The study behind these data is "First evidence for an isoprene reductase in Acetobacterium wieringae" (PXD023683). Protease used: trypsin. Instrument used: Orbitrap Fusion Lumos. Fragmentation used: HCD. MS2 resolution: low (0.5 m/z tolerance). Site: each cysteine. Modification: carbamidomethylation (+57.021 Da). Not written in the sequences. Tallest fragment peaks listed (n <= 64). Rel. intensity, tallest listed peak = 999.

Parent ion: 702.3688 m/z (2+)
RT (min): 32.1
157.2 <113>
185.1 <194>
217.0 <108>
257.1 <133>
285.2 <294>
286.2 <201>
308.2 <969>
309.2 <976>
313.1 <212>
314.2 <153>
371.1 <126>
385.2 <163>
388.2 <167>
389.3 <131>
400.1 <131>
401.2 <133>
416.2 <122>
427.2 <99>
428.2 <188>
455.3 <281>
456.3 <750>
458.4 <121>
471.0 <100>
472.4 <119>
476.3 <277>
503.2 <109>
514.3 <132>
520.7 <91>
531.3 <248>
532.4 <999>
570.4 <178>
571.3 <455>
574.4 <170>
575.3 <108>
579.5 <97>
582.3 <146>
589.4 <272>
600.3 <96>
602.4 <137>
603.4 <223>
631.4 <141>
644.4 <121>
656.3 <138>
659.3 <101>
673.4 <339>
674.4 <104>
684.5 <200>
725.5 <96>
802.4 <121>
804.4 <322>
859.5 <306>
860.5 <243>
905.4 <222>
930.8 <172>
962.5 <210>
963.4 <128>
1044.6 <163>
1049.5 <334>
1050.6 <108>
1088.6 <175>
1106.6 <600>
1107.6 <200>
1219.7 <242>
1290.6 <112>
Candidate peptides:
- IALGSGTMVADVNR - almost certain
Modified residues: none | Matched intensity: 28% | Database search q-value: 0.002 | Precursor neutral mass: 1402.723 Da | Order not shown by the fragments: V12-R14
Peak identities:
157.2 <113> [a2 or y1-H2O]
185.1 <194> [b2]
217.0 <108> [?]
257.1 <133> [?]
285.2 <294> [?]
286.2 <201> [?]
308.2 <969> [?]
309.2 <976> [?]
313.1 <212> [?]
314.2 <153> [?]
371.1 <126> [?]
385.2 <163> [?]
388.2 <167> [y3]
389.3 <131> [?]
400.1 <131> [?]
401.2 <133> [?]
416.2 <122> [?]
427.2 <99> [?]
428.2 <188> [?]
455.3 <281> [?]
456.3 <750> [?]
458.4 <121> [?]
471.0 <100> [?]
472.4 <119> [?]
476.3 <277> [?]
503.2 <109> [y4]
514.3 <132> [?]
520.7 <91> [?]
531.3 <248> [?]
532.4 <999> [?]
570.4 <178> [?]
571.3 <455> [?]
574.4 <170> [y5]
575.3 <108> [?]
579.5 <97> [?]
582.3 <146> [b7-H2O]
589.4 <272> [?]
600.3 <96> [b7]
602.4 <137> [?]
603.4 <223> [?]
631.4 <141> [?]
644.4 <121> [?]
656.3 <138> [?]
659.3 <101> [?]
673.4 <339> [y6]
674.4 <104> [y6 M+1]
684.5 <200> [?]
725.5 <96> [?]
802.4 <121> [?]
804.4 <322> [y7]
859.5 <306> [?]
860.5 <243> [?]
905.4 <222> [y8]
930.8 <172> [?]
962.5 <210> [y9]
963.4 <128> [y9 M+1]
1044.6 <163> [?]
1049.5 <334> [y10]
1050.6 <108> [y10 M+1]
1088.6 <175> [y11-H2O]
1106.6 <600> [y11]
1107.6 <200> [y11 M+1]
1219.7 <242> [y12]
1290.6 <112> [y13]